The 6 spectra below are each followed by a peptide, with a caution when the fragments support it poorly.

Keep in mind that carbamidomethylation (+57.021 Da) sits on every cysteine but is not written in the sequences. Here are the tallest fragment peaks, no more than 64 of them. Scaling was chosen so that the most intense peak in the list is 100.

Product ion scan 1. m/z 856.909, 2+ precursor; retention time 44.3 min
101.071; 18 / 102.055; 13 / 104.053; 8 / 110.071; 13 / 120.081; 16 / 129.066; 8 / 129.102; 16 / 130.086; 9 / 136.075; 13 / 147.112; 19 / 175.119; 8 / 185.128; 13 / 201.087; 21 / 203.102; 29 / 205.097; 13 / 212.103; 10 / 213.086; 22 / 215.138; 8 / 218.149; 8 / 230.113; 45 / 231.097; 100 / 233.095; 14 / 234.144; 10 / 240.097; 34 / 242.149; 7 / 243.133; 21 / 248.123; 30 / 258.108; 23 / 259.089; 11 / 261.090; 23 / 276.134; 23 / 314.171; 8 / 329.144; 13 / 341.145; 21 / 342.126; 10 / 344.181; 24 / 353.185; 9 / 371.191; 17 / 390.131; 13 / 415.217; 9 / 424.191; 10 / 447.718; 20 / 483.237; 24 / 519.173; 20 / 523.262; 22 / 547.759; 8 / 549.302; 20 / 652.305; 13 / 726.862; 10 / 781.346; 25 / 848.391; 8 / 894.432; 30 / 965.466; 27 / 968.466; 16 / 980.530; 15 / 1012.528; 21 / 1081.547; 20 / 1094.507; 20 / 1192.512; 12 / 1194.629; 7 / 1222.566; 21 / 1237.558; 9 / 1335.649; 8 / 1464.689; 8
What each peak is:
y1 147.112
y2 234.144
y8 968.466
y9 1081.547
y10 1194.629
y12++ 726.862
b2 261.090
b3 390.131
b4 519.173
b10 1237.558
y1-H2O 129.102
y1-NH3 130.086
a2 233.095
precursor-NH3++ 848.391
Imm-Q 101.071
Imm-E 102.055
Imm-M 104.053
Interpretation: MEEEILLLEDQNSK + a sodium ion in place of a proton (+21.982 Da) (site open)
Chance of being right: 0.90
Competing matches: none in contention
Protein: Myosin-10 (MYH10, P35580) | Protein positions: 983-996 | Protein's organism: Homo sapiens

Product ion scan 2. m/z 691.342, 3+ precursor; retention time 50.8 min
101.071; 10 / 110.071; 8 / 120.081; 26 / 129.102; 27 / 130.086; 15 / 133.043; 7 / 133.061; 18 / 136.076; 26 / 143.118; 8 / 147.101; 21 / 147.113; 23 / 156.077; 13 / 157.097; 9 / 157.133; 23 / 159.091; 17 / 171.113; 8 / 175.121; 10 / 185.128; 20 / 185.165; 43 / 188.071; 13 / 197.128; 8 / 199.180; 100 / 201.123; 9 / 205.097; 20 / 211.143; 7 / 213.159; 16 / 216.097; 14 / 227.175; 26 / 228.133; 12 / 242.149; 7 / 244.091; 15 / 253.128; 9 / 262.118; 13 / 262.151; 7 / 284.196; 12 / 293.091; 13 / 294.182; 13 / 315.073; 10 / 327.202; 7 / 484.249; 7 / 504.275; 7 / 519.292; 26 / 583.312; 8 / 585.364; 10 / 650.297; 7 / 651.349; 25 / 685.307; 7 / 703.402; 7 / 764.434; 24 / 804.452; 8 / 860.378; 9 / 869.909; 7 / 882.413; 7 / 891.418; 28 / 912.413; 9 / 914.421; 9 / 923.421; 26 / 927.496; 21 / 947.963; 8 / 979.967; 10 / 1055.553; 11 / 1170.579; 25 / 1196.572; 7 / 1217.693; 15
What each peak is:
y1 147.113
y2 294.182
y5 519.292
y18++ 923.421
y19++ 979.967
b2 227.175
b3 284.196
y1-H2O 129.102
y1-NH3 130.086
y18-H2O++ 914.421
y19-CH4SO++ 947.963
a2 199.180
internal VAG 228.133
Imm-Q 101.071
Imm-F 120.081
Interpretation: IIGLDQVAGM[Oxidation]SETALPGAFK and a potassium ion in place of a proton (+37.956 Da), position not fixed by the fragments
Chance of being right: 0.40
Competing matches: other 0.60

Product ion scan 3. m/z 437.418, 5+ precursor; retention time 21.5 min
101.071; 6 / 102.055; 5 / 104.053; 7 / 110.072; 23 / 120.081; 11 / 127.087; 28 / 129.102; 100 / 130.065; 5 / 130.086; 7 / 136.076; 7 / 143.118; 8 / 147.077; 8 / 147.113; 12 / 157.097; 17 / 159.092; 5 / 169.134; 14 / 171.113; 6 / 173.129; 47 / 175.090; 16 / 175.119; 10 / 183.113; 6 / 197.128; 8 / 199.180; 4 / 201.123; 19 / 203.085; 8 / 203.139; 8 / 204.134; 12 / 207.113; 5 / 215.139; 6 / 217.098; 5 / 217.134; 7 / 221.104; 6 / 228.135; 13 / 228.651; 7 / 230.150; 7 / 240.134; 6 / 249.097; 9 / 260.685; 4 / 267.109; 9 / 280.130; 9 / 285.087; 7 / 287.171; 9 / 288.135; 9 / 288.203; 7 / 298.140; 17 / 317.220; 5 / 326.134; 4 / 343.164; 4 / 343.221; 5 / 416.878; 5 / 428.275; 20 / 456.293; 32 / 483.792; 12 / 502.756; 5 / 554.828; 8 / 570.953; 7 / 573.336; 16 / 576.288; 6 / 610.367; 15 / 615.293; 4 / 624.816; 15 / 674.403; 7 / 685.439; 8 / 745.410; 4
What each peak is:
y1 147.113
y2 204.134
y3 317.220
y10++ 502.756
y11++ 576.288
y12++ 624.816
y12+++ 416.878
y16+++ 570.953
b2 157.097
b3 228.135
y1-NH3 130.086
a2 129.102
Imm-Q 101.071
Imm-E 102.055
Imm-M 104.053
Imm-H 110.072
Imm-F 120.081
Interpretation: GVAMNPVEHPFGGGNHQHIGK
Chance of being right: 0.90
Competing matches: none in contention
PTMs: none | Elemental formula: C95H143N31O27S | Backbone bonds with an ion: 9 of 20 | Protein: Large ribosomal subunit protein uL2 (RPL8, P62917) | Protein positions: 201-221 | Protein's organism: Homo sapiens | Residues whose order the peaks leave open: G1-V2, M4-N5, P6-H9, G12-H18

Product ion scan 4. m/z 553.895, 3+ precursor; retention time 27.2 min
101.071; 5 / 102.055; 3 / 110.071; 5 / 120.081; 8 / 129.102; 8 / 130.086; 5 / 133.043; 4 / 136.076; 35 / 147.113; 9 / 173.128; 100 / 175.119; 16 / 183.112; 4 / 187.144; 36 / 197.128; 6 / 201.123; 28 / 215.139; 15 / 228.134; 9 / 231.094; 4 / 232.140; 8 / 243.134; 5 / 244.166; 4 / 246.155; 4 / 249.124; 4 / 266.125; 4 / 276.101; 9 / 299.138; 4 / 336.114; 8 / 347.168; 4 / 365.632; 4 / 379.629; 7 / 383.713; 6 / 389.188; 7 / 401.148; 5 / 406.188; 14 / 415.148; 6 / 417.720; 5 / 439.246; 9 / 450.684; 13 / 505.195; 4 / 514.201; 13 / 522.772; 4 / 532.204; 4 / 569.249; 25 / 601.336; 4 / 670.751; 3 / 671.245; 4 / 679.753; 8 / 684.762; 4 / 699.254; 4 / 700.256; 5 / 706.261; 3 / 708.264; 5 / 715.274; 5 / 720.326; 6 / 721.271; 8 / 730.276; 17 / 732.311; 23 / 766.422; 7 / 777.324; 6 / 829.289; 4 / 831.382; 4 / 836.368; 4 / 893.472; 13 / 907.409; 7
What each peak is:
y1 175.119
y2 246.155
y3 406.188
y4 569.249
y5 732.311
y6 831.382
y11++ 679.753
y12++ 730.276
b2 201.123
b8 829.289
y5-NH3 715.274
y11-H2O++ 670.751
y11-NH3++ 671.245
y12-H2O++ 721.271
b2-H2O 183.112
a2 173.128
internal LT-CO 187.144
internal LT-H2O 197.128
internal LT 215.139
Imm-E 102.055
Imm-C(cam) 133.043
Imm-Y 136.076
Interpretation: SLTSEDSAVYYCAR plus a potassium ion in place of a proton (+37.956 Da), site not determined
Chance of being right: 0.90
Competing matches: none in contention

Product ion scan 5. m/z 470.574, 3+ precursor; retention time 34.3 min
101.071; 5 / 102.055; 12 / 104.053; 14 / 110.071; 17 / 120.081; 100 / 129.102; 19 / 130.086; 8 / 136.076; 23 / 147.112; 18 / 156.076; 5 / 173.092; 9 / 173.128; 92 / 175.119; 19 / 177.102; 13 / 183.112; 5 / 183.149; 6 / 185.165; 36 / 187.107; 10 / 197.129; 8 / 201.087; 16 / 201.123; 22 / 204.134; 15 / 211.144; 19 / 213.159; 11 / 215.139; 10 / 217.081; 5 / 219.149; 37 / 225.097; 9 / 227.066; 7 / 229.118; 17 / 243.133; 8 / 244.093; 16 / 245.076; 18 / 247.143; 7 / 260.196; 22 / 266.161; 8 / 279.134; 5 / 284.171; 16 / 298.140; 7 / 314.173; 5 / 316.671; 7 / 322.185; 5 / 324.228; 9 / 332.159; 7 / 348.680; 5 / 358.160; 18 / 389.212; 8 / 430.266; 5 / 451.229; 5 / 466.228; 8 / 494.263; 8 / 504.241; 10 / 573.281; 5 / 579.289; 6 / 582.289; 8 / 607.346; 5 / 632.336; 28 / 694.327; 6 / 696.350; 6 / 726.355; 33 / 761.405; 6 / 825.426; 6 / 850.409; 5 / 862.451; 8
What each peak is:
y1 175.119
y3 389.212
y4 504.241
y5 632.336
y5++ 316.671
y6 850.409
y9++ 582.289
b2 247.143
y9-H2O++ 573.281
a2 219.149
internal AEL 314.173
Imm-E 102.055
Imm-F 120.081
Interpretation: FVAELW[Dioxidation]KDVDR
Chance of being right: 0.75
Competing matches: other 0.25

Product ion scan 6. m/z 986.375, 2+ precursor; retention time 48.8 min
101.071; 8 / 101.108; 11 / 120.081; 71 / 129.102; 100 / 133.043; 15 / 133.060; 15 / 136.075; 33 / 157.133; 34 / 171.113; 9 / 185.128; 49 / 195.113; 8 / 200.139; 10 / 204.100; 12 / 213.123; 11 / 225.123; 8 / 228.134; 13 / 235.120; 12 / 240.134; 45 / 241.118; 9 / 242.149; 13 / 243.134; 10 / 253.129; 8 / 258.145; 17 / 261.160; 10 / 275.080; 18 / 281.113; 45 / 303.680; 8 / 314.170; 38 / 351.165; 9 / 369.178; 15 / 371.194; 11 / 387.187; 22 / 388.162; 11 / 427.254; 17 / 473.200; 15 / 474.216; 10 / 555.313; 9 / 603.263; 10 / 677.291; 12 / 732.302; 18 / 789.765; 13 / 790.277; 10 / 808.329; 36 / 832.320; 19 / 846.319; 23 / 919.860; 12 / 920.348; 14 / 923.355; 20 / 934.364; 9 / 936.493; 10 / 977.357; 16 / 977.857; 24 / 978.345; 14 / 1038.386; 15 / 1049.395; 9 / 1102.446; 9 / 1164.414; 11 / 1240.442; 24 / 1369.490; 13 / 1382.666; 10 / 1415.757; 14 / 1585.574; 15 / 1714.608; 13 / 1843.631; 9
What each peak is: -
Interpretation: unknown

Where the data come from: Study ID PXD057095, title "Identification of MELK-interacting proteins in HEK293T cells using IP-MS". The sample comes from Homo sapiens. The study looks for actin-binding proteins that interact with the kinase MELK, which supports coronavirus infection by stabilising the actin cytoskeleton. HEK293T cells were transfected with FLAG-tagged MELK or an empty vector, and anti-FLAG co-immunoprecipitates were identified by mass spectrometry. Digestion was done with trypsin. Recorded with HCD fragmentation (instrument: Q Exactive HF).